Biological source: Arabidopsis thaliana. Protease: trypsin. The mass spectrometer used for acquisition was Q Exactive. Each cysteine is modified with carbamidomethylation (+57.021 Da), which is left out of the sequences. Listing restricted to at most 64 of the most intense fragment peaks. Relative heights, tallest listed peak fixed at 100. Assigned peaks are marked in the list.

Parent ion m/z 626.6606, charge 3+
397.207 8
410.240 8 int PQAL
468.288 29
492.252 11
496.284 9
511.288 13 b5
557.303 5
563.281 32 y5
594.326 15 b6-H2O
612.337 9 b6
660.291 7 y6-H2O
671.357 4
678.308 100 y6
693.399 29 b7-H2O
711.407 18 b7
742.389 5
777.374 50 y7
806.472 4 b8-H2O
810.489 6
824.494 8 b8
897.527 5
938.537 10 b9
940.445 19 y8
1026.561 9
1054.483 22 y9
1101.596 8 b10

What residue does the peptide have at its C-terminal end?
Residue: arginine (R).

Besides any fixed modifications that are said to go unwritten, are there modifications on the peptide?
No reportable modification.

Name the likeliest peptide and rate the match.
TPQALTVINYVDATESR
Chance of being right: 99%
Close rivals: -

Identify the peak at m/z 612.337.
m/z 612.337 is identified as b6, representing the first 6 residues (TPQALT), charge 1+.